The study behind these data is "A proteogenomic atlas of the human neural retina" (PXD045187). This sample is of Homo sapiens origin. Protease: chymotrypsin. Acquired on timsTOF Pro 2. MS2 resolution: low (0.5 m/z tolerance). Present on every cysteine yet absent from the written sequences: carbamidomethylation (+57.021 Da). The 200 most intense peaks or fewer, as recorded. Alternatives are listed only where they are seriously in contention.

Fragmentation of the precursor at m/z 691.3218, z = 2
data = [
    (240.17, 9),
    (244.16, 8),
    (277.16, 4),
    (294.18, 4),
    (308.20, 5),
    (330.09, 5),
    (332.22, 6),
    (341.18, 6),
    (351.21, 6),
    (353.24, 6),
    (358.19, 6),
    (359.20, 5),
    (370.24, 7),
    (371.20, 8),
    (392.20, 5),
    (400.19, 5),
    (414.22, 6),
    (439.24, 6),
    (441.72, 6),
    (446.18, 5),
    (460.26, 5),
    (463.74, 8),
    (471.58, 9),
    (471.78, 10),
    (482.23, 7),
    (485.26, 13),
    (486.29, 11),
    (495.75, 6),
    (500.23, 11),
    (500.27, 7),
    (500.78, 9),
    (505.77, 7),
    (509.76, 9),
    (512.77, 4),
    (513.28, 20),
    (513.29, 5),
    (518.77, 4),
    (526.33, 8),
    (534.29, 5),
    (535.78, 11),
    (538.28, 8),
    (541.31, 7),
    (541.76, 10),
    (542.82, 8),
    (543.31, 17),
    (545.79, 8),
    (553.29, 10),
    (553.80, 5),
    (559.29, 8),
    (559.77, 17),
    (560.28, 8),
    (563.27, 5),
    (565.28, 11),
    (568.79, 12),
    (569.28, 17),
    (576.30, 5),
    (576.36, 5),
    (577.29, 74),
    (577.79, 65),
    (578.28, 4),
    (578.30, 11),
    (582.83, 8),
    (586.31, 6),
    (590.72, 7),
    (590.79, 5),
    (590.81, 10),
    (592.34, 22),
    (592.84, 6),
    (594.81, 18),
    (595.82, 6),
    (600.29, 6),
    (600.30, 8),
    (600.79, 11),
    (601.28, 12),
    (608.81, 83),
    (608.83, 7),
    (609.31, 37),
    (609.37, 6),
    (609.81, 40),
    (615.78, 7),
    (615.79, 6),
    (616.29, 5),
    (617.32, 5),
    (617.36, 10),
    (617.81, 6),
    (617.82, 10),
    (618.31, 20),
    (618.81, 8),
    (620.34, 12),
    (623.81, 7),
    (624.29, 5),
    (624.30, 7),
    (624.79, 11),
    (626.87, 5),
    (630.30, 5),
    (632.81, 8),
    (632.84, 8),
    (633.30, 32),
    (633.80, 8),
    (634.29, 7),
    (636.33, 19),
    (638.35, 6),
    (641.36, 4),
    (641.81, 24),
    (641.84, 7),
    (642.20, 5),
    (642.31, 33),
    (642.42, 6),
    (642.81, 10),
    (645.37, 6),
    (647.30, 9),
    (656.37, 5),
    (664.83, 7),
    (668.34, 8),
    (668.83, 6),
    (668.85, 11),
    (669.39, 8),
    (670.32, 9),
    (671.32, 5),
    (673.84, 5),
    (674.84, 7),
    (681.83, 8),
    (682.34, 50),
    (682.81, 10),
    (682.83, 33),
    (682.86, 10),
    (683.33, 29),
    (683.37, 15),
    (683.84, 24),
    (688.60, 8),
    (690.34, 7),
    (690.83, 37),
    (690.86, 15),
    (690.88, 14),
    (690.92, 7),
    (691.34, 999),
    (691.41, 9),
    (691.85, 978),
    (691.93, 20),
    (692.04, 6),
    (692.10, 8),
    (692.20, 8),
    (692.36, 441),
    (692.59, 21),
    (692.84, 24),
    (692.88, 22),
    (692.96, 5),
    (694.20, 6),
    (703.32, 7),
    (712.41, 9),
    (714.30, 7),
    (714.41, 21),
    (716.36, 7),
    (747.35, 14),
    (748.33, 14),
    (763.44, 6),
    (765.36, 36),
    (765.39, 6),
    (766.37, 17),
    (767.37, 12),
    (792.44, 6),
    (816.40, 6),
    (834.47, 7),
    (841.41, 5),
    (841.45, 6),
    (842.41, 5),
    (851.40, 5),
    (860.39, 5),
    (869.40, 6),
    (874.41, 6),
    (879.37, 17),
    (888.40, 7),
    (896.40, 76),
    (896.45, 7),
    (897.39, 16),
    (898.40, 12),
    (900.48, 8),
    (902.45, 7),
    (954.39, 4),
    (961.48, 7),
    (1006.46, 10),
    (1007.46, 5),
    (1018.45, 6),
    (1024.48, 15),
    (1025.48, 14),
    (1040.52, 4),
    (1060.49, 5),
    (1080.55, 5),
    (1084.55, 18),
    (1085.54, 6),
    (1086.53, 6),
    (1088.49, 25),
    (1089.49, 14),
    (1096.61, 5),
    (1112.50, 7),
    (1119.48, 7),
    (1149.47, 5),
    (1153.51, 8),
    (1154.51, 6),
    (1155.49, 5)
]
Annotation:
* 294.18 = y2
* 636.33 = y5
* 765.36 = y6
* 896.40 = y7
* 1024.48 = y8
* 1153.51 = y9
* 577.29 = y9²⁺
* 358.19 = b3
* 617.36 = b5
* 902.45 = b7
* 1088.49 = b9
* 608.81 = b10²⁺
* 277.16 = y2-NH3
* 600.29 = b5-NH3
* 330.09 = a3
* 682.34 = p-H2O²⁺
* 1089.49 = b9 M+1
* 1154.51 = y9 M+1
Shortlist:
#1 VEEKMERDAQF, secure, 99%
Theoretical neutral mass: 1380.6344 Da; Mass error: -3.8 ppm; Backbone bonds with an ion: 8 of 10; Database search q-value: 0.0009; From protein: Complexin-3 (CPLX3, Q8WVH0); Position in protein: 52-62